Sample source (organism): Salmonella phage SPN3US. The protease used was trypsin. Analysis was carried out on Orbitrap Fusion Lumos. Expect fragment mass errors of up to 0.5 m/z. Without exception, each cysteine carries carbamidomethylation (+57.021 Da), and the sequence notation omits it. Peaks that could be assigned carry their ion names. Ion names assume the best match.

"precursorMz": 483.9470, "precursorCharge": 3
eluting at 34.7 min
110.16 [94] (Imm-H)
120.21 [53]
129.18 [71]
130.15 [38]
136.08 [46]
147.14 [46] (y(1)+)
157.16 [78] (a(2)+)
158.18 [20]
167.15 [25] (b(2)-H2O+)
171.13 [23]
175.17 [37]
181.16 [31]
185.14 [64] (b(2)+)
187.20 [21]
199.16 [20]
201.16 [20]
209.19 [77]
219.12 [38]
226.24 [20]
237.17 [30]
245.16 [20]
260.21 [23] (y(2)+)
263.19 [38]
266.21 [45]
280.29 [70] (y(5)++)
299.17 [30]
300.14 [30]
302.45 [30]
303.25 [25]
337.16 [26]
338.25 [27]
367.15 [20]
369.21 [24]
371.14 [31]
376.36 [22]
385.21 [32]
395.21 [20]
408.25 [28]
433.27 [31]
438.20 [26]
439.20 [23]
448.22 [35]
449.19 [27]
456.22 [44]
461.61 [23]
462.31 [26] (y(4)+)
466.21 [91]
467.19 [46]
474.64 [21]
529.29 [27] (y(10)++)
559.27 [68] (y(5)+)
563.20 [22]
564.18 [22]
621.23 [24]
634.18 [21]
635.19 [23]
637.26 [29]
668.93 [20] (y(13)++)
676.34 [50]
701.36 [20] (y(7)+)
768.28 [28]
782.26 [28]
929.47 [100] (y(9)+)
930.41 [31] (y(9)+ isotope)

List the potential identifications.
IAAHKPMAAPTTLK
ID confidence: very high, 99%